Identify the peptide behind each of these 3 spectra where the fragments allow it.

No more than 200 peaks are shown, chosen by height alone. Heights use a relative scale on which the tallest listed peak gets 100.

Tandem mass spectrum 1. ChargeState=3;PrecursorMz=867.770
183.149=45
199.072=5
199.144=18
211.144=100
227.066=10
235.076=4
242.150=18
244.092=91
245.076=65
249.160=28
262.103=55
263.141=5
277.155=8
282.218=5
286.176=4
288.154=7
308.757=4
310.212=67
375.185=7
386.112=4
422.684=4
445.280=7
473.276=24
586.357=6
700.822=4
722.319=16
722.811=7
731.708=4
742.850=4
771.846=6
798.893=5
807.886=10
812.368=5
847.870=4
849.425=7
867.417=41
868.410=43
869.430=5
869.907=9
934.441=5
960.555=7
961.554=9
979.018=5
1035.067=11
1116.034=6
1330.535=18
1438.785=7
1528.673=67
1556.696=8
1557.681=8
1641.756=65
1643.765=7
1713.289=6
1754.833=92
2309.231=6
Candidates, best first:
#1 VVSM(+15.99)DENFHPLNELIPLVYIQD: fair
#2 VVSMDENFHP(+15.99)LNELIPLVYIQD: speculative
The peaks do not settle the modification site.
Species: Homo sapiens
Peak identities, taking the likeliest candidate: internal-PL-CO = 183.149 | b2 = 199.144 | internal-PL = 211.144 | internal-SM(+15.99) = 235.076 | internal-IQ = 242.150 | y2-H2O = 244.092 | y2-NH3 = 245.076 | internal-YI-CO = 249.160 | y2 = 262.103 | internal-VY = 263.141 | internal-YI = 277.155 | b3 = 286.176 | internal-PLV = 310.212 | y3 = 375.185 | internal-PLVY = 473.276 | internal-PLVYI = 586.357 | b14-H2O++ = 812.368 | b13 = 1528.673 | b14 = 1641.756 | b15 = 1754.833

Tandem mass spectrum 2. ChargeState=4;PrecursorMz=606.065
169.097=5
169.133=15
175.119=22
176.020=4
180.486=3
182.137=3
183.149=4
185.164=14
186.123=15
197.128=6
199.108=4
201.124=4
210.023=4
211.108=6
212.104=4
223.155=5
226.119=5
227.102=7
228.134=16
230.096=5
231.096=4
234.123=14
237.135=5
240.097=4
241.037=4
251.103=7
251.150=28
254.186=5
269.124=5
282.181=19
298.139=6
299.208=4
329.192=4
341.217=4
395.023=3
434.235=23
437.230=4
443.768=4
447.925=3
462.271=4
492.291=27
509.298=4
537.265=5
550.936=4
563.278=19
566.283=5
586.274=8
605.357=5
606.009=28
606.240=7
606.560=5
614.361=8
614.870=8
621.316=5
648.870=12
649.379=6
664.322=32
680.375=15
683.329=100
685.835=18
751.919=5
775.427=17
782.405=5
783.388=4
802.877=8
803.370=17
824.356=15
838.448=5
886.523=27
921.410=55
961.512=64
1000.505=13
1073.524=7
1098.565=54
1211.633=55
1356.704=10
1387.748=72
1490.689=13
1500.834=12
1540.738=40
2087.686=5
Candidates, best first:
#1 LK(+57.02)YGQTIRPIC(+57.02)LPC(+57.02)TEGTTR: speculative
#2 (+57.02)-LKYGQTIRPIC(+57.02)LPC(+57.02)TEGTTR: speculative
The peaks do not settle the modification site.
Peak identities, taking the likeliest candidate: y1 = 175.119 | b2-NH3 = 282.181 | b2 = 299.208 | y4 = 434.235 | b3 = 462.271 | b8++ = 509.298 | y5 = 563.278 | b10++ = 614.361 | y6 = 664.322 | y7 = 824.356 | y8 = 921.410 | b11 = 1387.748 | b12 = 1500.834

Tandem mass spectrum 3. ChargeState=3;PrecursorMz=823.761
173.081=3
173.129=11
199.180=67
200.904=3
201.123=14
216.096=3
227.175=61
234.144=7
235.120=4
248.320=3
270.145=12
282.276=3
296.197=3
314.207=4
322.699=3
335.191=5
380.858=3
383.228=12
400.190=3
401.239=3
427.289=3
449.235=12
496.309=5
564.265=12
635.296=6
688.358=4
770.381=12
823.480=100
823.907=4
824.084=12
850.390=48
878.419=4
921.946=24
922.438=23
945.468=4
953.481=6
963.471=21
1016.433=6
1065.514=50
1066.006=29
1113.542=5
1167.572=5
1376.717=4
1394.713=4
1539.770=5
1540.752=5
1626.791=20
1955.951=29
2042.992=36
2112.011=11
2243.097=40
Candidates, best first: not identified

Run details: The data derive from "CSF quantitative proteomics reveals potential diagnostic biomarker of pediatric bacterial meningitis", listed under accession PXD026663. Sample: Homo sapiens. Label-free proteomics of cerebrospinal fluid from children with bacterial meningitis, viral meningitis and non-infected hospital controls. The aim is to find proteins that distinguish bacterial meningitis from the other groups as diagnostic biomarkers. Proteolytic enzyme: trypsin. MS instrument: Q Exactive. Fragment m/z values are singly charged equivalents where a charge could be assigned, and as recorded otherwise.